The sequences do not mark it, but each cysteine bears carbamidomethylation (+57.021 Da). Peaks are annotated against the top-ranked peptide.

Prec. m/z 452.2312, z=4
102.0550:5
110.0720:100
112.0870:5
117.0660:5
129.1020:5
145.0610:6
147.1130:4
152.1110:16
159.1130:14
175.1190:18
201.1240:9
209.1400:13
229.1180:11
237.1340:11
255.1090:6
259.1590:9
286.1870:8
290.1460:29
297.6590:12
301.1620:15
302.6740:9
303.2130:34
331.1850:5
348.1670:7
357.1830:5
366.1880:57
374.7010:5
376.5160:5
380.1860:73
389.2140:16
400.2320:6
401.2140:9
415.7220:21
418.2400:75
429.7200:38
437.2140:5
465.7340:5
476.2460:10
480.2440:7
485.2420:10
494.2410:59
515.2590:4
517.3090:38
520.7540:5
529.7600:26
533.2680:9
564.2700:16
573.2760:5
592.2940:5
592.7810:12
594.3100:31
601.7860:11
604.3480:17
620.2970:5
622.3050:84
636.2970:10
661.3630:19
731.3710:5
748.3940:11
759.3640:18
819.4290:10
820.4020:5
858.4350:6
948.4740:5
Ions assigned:
147.1130 y1
303.2130 y2
152.1110 y2(2+)
418.2400 y3
517.3090 y4
259.1590 y4(2+)
302.6740 y5(2+)
661.3630 y6
331.1850 y6(2+)
748.3940 y7
374.7010 y7(2+)
819.4290 y8
948.4740 y9
145.0610 b2
301.1620 b3
485.2420 b5
622.3050 b6
759.3640 b7
380.1860 b7(2+)
858.4350 b8
429.7200 b8(2+)
494.2410 b9(2+)
529.7600 b10(2+)
573.2760 b11(2+)
601.7860 b12(2+)
129.1020 y1-18
286.1870 y2-17
400.2320 y3-18
401.2140 y3-17
731.3710 y7-17
366.1880 y7-17(2+)
465.7340 y9-18(2+)
520.7540 b10-18(2+)
564.2700 b11-18(2+)
592.7810 b12-18(2+)
636.2970 b13-18(2+)
117.0660 a2
594.3100 a6
201.1240 internal VE-28
209.1400 internal HV-28
229.1180 internal VE
237.1340 internal HV
437.2140 internal HVEA
102.0550 imm E
110.0720 imm H
112.0870 imm R-17
Match: GSRPSHHVEASGSVDRK - near certain
Elemental formula: C73H120N28O26; Explained intensity: 82%; Order not fixed by the main ion series: G1-S2, P4-S5

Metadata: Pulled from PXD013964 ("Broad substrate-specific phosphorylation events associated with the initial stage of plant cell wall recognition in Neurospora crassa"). Species: Neurospora crassa. Experimental condition: strain: FGSC 2489; genotype: wild type; medium: Vogel's salts, pre-grown on 2% sucrose; treatment: glucomannodextrins; dose: 2 mM; time: 2 minute. The proteins were cleaved with trypsin. Measurements were performed with Q Exactive as the instrument.